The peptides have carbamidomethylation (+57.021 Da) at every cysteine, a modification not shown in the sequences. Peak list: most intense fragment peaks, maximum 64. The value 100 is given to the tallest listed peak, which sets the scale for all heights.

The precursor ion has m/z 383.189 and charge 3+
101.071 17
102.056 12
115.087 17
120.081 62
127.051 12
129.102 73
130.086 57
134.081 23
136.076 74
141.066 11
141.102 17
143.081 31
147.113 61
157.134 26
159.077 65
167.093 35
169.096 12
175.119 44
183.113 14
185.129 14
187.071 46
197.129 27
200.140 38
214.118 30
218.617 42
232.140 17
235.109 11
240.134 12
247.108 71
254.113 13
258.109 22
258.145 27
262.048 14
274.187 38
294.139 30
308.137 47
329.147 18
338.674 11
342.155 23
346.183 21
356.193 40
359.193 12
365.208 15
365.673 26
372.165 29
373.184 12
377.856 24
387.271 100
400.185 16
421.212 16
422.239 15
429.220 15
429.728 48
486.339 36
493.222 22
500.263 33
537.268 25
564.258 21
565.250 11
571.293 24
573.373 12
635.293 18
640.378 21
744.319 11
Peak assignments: 175.119 -> y1 +R | 232.140 -> y2 +G | 346.183 -> y3 +N | 493.222 -> y4 +M[+15.9949] | 564.258 -> y5 +A | 635.293 -> y6 +A | 187.071 -> b2 +DA | 258.109 -> b3 +A | 329.147 -> b4 +A | 400.185 -> b5 +A | 429.220 -> y4-CH4SO | 571.293 -> y6-CH4SO | 159.077 -> a2 | 214.118 -> int. AAA
Candidate: DAAAALAAM[+15.9949]NGR - 99%
Calculated mass: 1146.5452 Da; Share of listed intensity explained: 21%; Protein match: Nucleolysin TIAR (TIAL1, Q01085); Protein's organism: Homo sapiens; Order not fixed by the main ion series: D1-A2

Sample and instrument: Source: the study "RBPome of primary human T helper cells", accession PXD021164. Sampled organism(s): Homo sapiens. Conditions of this sample: material: CD4+ T helper cells (TH0 culture); treatment: UV crosslinking; extract: oligo-dT RNA interactome capture eluate, RNase treated. The proteins were cleaved with trypsin. Instrument = Q Exactive HF; fragmentation = HCD.